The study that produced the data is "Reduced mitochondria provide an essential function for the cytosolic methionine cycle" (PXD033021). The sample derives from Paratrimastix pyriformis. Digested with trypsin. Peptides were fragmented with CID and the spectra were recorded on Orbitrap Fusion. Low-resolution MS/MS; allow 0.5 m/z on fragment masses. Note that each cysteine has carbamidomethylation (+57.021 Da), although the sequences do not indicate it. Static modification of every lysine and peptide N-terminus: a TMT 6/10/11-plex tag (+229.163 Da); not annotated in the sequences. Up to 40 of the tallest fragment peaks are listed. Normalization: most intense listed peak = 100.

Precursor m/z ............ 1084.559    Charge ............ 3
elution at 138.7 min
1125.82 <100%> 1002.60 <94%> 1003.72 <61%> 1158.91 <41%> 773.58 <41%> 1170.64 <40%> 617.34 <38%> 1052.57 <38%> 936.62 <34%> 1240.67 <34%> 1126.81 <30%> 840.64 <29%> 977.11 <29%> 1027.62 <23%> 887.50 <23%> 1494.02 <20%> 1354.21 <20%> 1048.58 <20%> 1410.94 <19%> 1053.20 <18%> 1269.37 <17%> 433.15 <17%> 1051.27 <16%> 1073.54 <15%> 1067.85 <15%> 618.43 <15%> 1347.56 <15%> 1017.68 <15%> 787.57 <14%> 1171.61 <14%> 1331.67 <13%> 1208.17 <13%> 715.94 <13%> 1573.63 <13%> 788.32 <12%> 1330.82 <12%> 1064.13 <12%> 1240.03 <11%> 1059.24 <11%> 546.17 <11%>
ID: GCIVEVDPAPYAAWYEQHYGVALGK
Estimated probability: 99%
Mods: only the fixed ones; Molecular formula: C145[13C]8H225N33[15N]2O41S; Calculated mass: 3250.6527 Da; Matched intensity: 61%; Backbone bonds with an ion: 13 of 24; Organism: Paratrimastix pyriformis; Order not shown by the fragments: G1-V6, P8-A9, P10-Y11, E16-Q17, G20-V21, G24-K25
Fragment assignments: 433.15 y2, 546.17 y3, 617.34 y4, 618.43 y4 isotope, 715.94 b11++, 773.58 y6, 840.64 y12++, 887.50 b6, 936.62 y7, 1002.60 b7, 1003.72 b7 isotope, 1073.54 y8, 1125.82 y18++, 1158.91 b18++, 1170.64 b9, 1171.61 b9 isotope, 1240.03 b19++, 1330.82 y10, 1494.02 y11